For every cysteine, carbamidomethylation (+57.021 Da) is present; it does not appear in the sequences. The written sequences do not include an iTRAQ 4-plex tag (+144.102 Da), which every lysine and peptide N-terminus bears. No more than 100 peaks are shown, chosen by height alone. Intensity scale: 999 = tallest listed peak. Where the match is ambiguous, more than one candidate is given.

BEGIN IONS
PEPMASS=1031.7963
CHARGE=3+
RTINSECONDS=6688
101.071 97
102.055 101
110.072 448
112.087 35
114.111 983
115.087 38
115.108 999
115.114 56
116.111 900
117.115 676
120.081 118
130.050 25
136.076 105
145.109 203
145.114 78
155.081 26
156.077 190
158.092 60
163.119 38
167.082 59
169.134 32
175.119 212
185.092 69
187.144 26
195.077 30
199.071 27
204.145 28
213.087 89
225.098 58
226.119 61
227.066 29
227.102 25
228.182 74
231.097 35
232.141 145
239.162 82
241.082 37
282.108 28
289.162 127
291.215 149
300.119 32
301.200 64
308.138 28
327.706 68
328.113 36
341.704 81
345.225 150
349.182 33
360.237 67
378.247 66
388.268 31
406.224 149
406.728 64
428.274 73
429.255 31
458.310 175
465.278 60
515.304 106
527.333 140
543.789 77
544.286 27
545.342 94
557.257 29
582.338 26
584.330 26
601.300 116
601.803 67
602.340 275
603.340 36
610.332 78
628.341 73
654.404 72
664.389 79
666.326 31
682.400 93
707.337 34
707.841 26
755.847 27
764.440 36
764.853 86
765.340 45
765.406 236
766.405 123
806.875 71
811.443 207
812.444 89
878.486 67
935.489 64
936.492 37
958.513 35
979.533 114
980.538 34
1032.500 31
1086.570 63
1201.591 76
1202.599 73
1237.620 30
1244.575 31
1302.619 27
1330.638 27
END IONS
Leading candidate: SLLSHEFQDET[+79.9663]DTEEETLYSSKH, 98%
PTMs: phosphorylation on T11; Elemental formula: C124[13C]6H198N31[15N]2O52P; Share of listed intensity explained: 79%; From protein: Carboxypeptidase D (Cpd, O89001); Location: 1355-1377; Species: Mus musculus
Fragment ions: 101.07 imm. Q, 102.06 imm. E, 110.07 imm. H, 114.11 tag reporter, 115.11 tag reporter, 115.11 tag reporter, 116.11 tag reporter, 117.12 tag reporter, 120.08 imm. F, 136.08 imm. Y, 145.11 tag ion, 156.08 y1, 204.15 a1, 213.09 internal TE-H2O, 225.10 internal SH, 231.10 internal TE, 232.14 b1, 341.70 b5²⁺, 345.23 b2, 360.24 internal SK, 406.22 b6²⁺, 406.73 b6²⁺ isotope, 428.27 y2, 458.31 b3, 515.30 y3, 527.33 b4-H2O, 543.79 b8²⁺, 544.29 b8²⁺ isotope, 545.34 b4, 584.33 y4-H2O, 601.30 b9²⁺, 601.80 b9²⁺ isotope, 602.34 y4, 603.34 y4 isotope, 610.33 internal YSSK, 654.40 a5, 664.39 b5-H2O, 682.40 b5, 707.34 b11-H3PO4²⁺, 707.84 b11-H3PO4²⁺ isotope, 764.85 b12-H3PO4²⁺, 765.41 y5, 766.41 y5 isotope, 811.44 b6, 812.44 b6 isotope, 878.49 y6, 958.51 b7, 979.53 y7, 980.54 y7 isotope, 1086.57 b8, 1201.59 b9, 1202.60 b9 isotope, 1237.62 y9, 1330.64 b10

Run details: The sample was taken from Mus musculus. Sample conditions: material: primary astrocytes; extract: singly phosphorylated peptides; fraction: 2. The protein sample was treated with trypsin for digestion. The mass spectrometer used for acquisition was Q Exactive.